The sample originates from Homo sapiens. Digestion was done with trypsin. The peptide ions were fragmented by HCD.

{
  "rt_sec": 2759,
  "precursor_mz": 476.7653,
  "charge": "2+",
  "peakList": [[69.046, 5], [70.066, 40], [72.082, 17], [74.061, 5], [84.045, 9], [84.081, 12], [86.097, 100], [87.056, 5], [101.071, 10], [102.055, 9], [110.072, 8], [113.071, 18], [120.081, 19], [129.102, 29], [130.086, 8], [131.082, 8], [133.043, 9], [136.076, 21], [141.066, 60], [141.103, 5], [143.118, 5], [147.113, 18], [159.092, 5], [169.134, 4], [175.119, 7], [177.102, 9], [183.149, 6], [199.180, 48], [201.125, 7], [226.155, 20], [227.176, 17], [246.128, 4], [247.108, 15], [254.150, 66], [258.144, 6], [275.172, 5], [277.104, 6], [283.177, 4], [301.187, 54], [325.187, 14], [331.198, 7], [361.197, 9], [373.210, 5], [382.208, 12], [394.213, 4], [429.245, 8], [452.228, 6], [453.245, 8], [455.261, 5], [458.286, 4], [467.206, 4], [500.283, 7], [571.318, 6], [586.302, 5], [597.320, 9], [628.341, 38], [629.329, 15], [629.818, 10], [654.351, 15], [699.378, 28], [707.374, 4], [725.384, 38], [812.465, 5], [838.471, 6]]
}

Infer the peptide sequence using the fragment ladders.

The precursor is at m/z 476.7653, its charge is 2+, and its neutral mass is 951.516 Da.

y ions read from the C-terminal end; the starting point is water plus a proton (19.018):
y1 147.113: +128.095 = K
y3 301.187: +154.074 = a gap that fits G + P (order open)
y? 429.245: +128.058 = a gap that fits Q, or A + G (order open)
y? 500.283: +71.038 = A
y? 571.318: +71.035 = A
y? 628.341: +57.023 = G
y? 699.378: +71.037 = A
y? 812.465: +113.087 = L/I
Spacing between the final y ion and MH+: 140.06 = P with the terminal +43.01

b ions, from the N-terminus, starting at a proton (1.007):
b1 141.066: +140.059 = P with the terminal +43.01
b2 254.150: +113.084 = L/I
b3 325.187: +71.037 = A
b4 382.208: +57.021 = G
b5 453.245: +71.037 = A

Partial sequence: [Carbamyl]-PLAGAA[128.058 Da][154.074 Da]K. L stands for leucine or isoleucine, which have the same mass.

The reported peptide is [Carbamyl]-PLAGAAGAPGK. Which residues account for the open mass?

128.058 = GA (calculated 128.059)
154.074 = PG (calculated 154.074)
The peptide's calculated mass is 951.514 Da.

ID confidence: almost certain
Fragment matches:
Imm-P: 70.07
Imm-K-NH3: 84.08
Imm-L/I: 86.10
a1: 113.07
y1-H2O: 129.10
y1-NH3: 130.09
b1: 141.07
y1: 147.11
a2: 226.16
b2: 254.15
y3-H2O: 283.18
y3: 301.19
b3: 325.19
b4: 382.21
y5: 429.25
b5: 453.25
y6: 500.28
y7: 571.32
y8: 628.34
y9: 699.38
y10: 812.47